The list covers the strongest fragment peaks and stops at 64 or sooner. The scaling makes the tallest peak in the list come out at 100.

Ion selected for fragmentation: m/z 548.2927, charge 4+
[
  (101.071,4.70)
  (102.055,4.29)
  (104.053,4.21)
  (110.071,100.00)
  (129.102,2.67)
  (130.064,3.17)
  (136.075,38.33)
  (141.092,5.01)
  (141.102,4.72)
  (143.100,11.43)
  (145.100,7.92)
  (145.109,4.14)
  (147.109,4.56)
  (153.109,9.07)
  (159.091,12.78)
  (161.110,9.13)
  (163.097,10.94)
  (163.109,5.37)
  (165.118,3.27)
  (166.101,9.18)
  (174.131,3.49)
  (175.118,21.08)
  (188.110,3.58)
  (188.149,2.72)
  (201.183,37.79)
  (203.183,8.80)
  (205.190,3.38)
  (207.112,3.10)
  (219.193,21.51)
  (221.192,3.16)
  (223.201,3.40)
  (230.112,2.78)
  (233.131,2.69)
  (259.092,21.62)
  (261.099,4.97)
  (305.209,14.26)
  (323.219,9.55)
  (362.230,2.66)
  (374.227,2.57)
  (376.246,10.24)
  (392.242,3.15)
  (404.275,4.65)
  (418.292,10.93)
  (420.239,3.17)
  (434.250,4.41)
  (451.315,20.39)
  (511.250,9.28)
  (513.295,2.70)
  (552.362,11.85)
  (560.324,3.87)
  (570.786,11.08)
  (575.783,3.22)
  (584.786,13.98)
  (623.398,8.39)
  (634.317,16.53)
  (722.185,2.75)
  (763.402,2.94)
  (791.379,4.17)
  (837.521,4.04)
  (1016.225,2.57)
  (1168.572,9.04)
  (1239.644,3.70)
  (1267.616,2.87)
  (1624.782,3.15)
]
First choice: (itraq8)-DRDGWSFVHYATK(itraq8)
Estimated probability: 99%
Formula: C86[13C]14H148N26[15N]2O27; Precursor mass error: -2.8 ppm; Backbone bonds with an ion: 7 of 12; Neutral mass: 2189.142 Da; Residues the ladder does not order: R2-S6, H9-Y10
What each peak is:
[
  (101.071,4.70) "n/a"
  (102.055,4.29) "n/a"
  (104.053,4.21) "n/a"
  (110.071,100.00) "Imm-H"
  (129.102,2.67) "n/a"
  (130.064,3.17) "n/a"
  (136.075,38.33) "Imm-Y"
  (141.092,5.01) "n/a"
  (141.102,4.72) "n/a"
  (143.100,11.43) "n/a"
  (145.100,7.92) "n/a"
  (145.109,4.14) "n/a"
  (147.109,4.56) "n/a"
  (153.109,9.07) "n/a"
  (159.091,12.78) "Imm-W"
  (161.110,9.13) "n/a"
  (163.097,10.94) "n/a"
  (163.109,5.37) "n/a"
  (165.118,3.27) "n/a"
  (166.101,9.18) "n/a"
  (174.131,3.49) "n/a"
  (175.118,21.08) "n/a"
  (188.110,3.58) "n/a"
  (188.149,2.72) "n/a"
  (201.183,37.79) "n/a"
  (203.183,8.80) "n/a"
  (205.190,3.38) "n/a"
  (207.112,3.10) "n/a"
  (219.193,21.51) "n/a"
  (221.192,3.16) "n/a"
  (223.201,3.40) "n/a"
  (230.112,2.78) "n/a"
  (233.131,2.69) "n/a"
  (259.092,21.62) "n/a"
  (261.099,4.97) "n/a"
  (305.209,14.26) "tag ion"
  (323.219,9.55) "n/a"
  (362.230,2.66) "n/a"
  (374.227,2.57) "n/a"
  (376.246,10.24) "n/a"
  (392.242,3.15) "a1"
  (404.275,4.65) "n/a"
  (418.292,10.93) "n/a"
  (420.239,3.17) "b1"
  (434.250,4.41) "n/a"
  (451.315,20.39) "y1"
  (511.250,9.28) "b6 2+"
  (513.295,2.70) "n/a"
  (552.362,11.85) "y2"
  (560.324,3.87) "n/a"
  (570.786,11.08) "n/a"
  (575.783,3.22) "b7-H2O 2+"
  (584.786,13.98) "b7 2+"
  (623.398,8.39) "y3"
  (634.317,16.53) "b8 2+"
  (722.185,2.75) "n/a"
  (763.402,2.94) "n/a"
  (791.379,4.17) "n/a"
  (837.521,4.04) "n/a"
  (1016.225,2.57) "n/a"
  (1168.572,9.04) "b7"
  (1239.644,3.70) "y8-NH3"
  (1267.616,2.87) "b8"
  (1624.782,3.15) "n/a"
]

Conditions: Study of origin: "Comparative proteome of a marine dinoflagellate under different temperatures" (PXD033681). Species: Prorocentrum donghaiense. Recorded for this sample: material: cells; medium: K medium in filtered seawater (30 psu); itraq mix: 19, 22, 25 and 28 °C, two biological replicates each. Proteolysis was carried out with trypsin. Instrument: Q Exactive (fragmentation by HCD).